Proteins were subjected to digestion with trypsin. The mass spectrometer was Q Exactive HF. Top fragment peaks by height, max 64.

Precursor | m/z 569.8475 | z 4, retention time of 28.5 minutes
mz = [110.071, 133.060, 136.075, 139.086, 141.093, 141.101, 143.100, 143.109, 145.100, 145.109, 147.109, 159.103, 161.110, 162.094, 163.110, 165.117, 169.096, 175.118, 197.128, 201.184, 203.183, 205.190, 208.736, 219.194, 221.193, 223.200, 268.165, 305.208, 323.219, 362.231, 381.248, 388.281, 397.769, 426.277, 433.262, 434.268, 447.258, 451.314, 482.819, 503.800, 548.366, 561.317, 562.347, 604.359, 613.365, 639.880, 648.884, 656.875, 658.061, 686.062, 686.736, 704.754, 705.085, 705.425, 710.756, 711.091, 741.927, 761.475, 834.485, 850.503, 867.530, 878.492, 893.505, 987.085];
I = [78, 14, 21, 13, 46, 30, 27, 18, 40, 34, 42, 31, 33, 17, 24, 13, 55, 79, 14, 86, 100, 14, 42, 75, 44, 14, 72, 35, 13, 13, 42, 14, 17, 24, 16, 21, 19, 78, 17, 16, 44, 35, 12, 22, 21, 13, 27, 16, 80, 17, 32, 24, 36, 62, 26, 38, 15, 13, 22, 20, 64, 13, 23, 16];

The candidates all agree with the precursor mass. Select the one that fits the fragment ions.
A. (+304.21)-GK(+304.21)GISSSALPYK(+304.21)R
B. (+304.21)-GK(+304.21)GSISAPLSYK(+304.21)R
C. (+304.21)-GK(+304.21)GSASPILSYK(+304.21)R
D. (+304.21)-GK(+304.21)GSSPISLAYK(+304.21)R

Choice A ((+304.21)-GK(+304.21)GISSSALPYK(+304.21)R).

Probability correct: 0.90
Annotated peaks: 136.075 -> immonium Y, 175.118 -> y1, 305.208 -> cleaved tag, 362.231 -> b1, 397.769 -> b2²⁺, 426.277 -> b3²⁺, 434.268 -> y4²⁺, 482.819 -> b4²⁺, 604.359 -> b7-H2O²⁺, 613.365 -> b7²⁺, 639.880 -> b8-H2O²⁺, 648.884 -> b8²⁺, 656.875 -> y9²⁺, 705.425 -> b9²⁺, 741.927 -> y11²⁺, 850.503 -> y4-NH3, 867.530 -> y4